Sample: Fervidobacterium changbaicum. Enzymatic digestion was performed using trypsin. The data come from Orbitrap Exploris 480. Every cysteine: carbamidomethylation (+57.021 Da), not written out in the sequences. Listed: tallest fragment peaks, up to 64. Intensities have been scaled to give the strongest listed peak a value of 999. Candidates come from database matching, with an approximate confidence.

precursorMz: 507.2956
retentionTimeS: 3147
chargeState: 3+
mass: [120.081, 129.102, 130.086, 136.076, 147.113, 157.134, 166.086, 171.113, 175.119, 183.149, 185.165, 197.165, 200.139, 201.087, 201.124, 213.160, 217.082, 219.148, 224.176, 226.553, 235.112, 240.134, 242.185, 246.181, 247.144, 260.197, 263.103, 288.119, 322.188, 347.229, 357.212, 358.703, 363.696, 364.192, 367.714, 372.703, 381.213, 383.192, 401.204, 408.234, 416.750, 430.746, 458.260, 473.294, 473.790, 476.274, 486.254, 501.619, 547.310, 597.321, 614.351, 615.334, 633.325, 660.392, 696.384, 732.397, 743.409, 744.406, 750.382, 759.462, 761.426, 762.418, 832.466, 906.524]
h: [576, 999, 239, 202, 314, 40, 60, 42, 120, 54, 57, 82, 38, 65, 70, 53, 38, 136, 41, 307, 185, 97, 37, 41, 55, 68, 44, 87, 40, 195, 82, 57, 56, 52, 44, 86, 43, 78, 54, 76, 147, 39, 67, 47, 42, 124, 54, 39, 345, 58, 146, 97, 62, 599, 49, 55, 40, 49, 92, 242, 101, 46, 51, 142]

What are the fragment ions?
147.113 -> y1, 260.197 -> y2, 347.229 -> y3, 476.274 -> y4, 547.310 -> y5, 660.392 -> y6, 759.462 -> y7, 906.524 -> y8, 696.384 -> y12++, 242.185 -> b2, 357.212 -> b3, 486.254 -> b4, 614.351 -> b5, 761.426 -> b6, 381.213 -> b6++, 430.746 -> b7++, 129.102 -> y1-H2O, 130.086 -> y1-NH3, 458.260 -> y4-H2O, 322.188 -> y6-NH3++, 224.176 -> b2-H2O, 597.321 -> b5-NH3, 743.409 -> b6-H2O, 744.406 -> b6-NH3, 372.703 -> b6-NH3++, 501.619 -> precursor-NH3+++, 185.165 -> int(VL-CO), 201.087 -> int(AE), 201.124 -> int(SI), 213.160 -> int(VL), 217.082 -> int(ES), 219.148 -> int(FV-CO), 247.144 -> int(FV), 288.119 -> int(AES), 401.204 -> int(LAES), 120.081 -> immonium F

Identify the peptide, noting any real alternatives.
  KLDEKFVLAESIK 99%

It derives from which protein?
ABC transporter permease (CBS1_06685, A0ABX5QSN2), residues 170 to 182.

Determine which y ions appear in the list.
y1, y2, y3, y4, y5, y6, y7, y8 and y12.

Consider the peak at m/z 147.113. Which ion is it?
m/z 147.113 = y1; the last residue (K), charge 1+.